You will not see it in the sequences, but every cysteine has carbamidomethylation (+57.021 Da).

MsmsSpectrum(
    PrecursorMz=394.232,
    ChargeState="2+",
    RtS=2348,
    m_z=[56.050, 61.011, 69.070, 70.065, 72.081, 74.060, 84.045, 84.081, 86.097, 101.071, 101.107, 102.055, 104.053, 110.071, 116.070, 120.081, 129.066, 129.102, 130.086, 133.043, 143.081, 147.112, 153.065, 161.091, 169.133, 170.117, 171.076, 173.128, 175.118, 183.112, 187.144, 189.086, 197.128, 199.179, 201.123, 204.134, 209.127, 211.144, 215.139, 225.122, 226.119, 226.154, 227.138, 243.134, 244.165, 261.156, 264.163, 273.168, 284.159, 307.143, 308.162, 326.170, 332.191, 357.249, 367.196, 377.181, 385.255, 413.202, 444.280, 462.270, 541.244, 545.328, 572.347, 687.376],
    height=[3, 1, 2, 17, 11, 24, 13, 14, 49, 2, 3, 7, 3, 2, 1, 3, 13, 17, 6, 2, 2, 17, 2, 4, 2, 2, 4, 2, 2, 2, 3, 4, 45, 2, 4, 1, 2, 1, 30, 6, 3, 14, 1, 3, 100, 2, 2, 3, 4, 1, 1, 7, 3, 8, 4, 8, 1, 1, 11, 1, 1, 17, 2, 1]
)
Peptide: EITSIPK (99%)
Elemental formula: C35H62N8O12; Theoretical neutral mass: 786.4487 Da; Intensity explained: 74%; Cleavages seen: 5 of 6; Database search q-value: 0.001; Protein's organism: Mytilus edulis; Order taken from the database: E1-I2
What each peak is:
m/z 70.065: immonium P
m/z 74.060: immonium T
m/z 84.045: immonium E-H2O
m/z 84.081: immonium K-NH3
m/z 86.097: immonium L/I
m/z 101.107: immonium K
m/z 102.055: a1
m/z 129.102: y1-H2O
m/z 130.086: y1-NH3
m/z 147.112: y1
m/z 161.091: int TS-CO
m/z 171.076: int TS-H2O
m/z 173.128: int SI-CO
m/z 183.112: int SI-H2O
m/z 189.086: int TS
m/z 201.123: int SI
m/z 211.144: int IP
m/z 215.139: a2
m/z 225.122: b2-H2O
m/z 226.154: y2-H2O
m/z 227.138: y2-NH3
m/z 243.134: b2
m/z 244.165: y2
m/z 264.163: y5-H2O²⁺
m/z 273.168: y5²⁺
m/z 326.170: b3-H2O
m/z 357.249: y3
m/z 413.202: b4-H2O
m/z 444.280: y4
m/z 545.328: y5

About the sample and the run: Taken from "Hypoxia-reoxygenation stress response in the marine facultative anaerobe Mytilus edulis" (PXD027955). This one is from Mytilus edulis. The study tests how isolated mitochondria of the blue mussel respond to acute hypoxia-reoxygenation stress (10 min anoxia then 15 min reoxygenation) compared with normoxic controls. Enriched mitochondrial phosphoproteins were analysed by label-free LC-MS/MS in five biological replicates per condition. Conditions of this sample: material: digestive gland mitochondria; extract: phosphoprotein enrichment; treatment: normoxic control. Proteins were cut into peptides with trypsin. The spectra were recorded on Q Exactive.